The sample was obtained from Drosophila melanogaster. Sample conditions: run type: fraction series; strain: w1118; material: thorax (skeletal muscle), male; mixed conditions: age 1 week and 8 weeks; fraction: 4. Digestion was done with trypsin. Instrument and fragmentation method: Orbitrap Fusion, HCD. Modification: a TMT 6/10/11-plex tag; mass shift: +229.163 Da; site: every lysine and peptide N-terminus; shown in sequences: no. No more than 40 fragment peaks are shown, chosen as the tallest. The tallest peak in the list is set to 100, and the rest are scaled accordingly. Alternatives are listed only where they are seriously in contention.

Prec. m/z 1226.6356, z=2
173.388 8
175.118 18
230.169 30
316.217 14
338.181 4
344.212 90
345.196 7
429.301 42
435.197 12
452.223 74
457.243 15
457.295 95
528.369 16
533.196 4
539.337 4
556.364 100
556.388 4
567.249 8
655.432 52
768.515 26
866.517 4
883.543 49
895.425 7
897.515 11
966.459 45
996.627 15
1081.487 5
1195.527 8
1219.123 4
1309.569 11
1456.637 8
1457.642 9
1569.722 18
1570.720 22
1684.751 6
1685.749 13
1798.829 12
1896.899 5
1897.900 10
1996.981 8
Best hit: NLVVLDLFNNDATQVDNYR - 0.99
Modifications: only the fixed ones
Monoisotopic mass: 2451.2597 Da
Mass error: -1.2 ppm
Intensity explained: 91%
Cleavages seen: 16 of 18
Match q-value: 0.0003
Neutral mass: 2451.257 Da
Stretches of unproven order: T13-V15
Interpreted peaks: [(175.118, "y1"), (338.181, "y2"), (452.223, "y3"), (567.249, "y4"), (895.425, "y7"), (966.459, "y8"), (1081.487, "y9"), (1195.527, "y10"), (1309.569, "y11"), (1456.637, "y12"), (1569.722, "y13"), (1684.751, "y14"), (1896.899, "y16"), (344.212, "b1"), (457.295, "b2"), (556.364, "b3"), (655.432, "b4"), (768.515, "b5"), (883.543, "b6"), (996.627, "b7"), (435.197, "y3-NH3"), (539.337, "b3-NH3"), (866.517, "b6-NH3"), (316.217, "a1"), (429.301, "a2"), (528.369, "a3"), (230.169, "intact tag"), (1457.642, "y12+i"), (1570.720, "y13+i"), (1897.900, "y16+i")]